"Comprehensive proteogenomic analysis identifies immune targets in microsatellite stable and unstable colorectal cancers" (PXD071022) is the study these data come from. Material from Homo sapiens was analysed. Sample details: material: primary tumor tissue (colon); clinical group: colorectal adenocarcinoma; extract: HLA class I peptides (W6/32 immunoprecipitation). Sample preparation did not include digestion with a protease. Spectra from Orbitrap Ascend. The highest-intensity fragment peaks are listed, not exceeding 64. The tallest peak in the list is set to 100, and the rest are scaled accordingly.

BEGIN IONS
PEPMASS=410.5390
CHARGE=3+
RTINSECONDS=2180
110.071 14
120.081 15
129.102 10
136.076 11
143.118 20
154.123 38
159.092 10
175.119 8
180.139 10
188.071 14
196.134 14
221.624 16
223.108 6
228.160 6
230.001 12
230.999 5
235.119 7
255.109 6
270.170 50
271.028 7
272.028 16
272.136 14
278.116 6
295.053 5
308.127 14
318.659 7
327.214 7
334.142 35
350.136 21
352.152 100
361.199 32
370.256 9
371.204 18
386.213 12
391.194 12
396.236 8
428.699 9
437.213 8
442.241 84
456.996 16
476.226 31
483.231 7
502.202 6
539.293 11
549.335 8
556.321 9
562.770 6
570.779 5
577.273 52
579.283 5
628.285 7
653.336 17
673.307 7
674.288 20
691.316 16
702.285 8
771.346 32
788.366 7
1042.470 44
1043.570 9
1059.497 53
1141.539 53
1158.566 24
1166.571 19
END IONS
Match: AVRDPNTDRW (prob. 0.99)
Modifications: none; Chemical formula: C52H80N18O17; Calculated monoisotopic mass: 1228.5949 Da; Precursor error: +0.2 ppm; Share of listed intensity explained: 50%; Backbone bonds with an ion: 8 of 9; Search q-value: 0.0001; From protein: Complement C1r subcomponent (C1R, P00736); Residues: 659-668; Observed mass: 1228.595 Da; Order not shown by the fragments: R9-W10
Peaks accounted for:
  143.118 a2
  159.092 imm. W
  221.624 b4++
  272.136 internal RD
  318.659 b6-NH3++
  327.214 b3
  361.199 y2
  371.204 internal VRD
  442.241 b4
  476.226 y3
  483.231 internal RDPN
  539.293 b5
  570.779 y9-H2O++
  577.273 y4
  653.336 b6
  673.307 y5-H2O
  674.288 y5-NH3
  691.316 y5
  771.346 y6-NH3
  788.366 y6
  1042.470 y8-NH3
  1059.497 y8
  1141.539 y9-NH3
  1158.566 y9